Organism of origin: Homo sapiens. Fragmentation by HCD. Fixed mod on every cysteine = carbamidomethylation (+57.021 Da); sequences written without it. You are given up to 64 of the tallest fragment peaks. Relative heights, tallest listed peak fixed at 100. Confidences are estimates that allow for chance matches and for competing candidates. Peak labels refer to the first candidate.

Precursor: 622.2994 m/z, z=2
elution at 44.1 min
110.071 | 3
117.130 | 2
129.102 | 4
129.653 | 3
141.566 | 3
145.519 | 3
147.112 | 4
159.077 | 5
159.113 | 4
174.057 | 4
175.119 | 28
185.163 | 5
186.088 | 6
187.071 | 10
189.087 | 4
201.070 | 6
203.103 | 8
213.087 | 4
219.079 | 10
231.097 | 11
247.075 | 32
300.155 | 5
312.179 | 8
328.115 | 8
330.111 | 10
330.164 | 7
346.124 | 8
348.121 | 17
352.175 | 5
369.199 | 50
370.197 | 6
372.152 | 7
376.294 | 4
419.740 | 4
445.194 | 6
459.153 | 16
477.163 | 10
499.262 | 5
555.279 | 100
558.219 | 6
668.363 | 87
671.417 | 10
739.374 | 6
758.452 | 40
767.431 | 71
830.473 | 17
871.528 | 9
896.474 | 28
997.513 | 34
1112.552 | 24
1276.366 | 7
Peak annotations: 175.119 = y1 | 312.179 = y2 | 369.199 = y3 | 555.279 = y4 | 668.363 = y5 | 767.431 = y6 | 896.474 = y7 | 997.513 = y8 | 499.262 = y8++ | 1112.552 = y9 | 247.075 = b2 | 348.121 = b3 | 477.163 = b4 | 352.175 = y3-NH3 | 330.111 = b3-H2O | 459.153 = b4-H2O | 558.219 = b5-H2O | 219.079 = a2 | 203.103 = internal-TE-CO | 213.087 = internal-TE-H2O | 231.097 = internal-TE | 328.115 = internal-DTE-H2O | 330.164 = internal-TEV | 346.124 = internal-DTE | 445.194 = internal-DTEV | 110.071 = imm(H)
Candidates:
1. MDTEVLWGHR: confident
Modifications: none
Mass error: +2.2 ppm
Protein: G protein-activated inward rectifier potassium channel 4 (KCNJ5, P48544)
Residues: 323-332
Measured neutral mass: 1242.584 Da
Order not fixed by the main ion series: none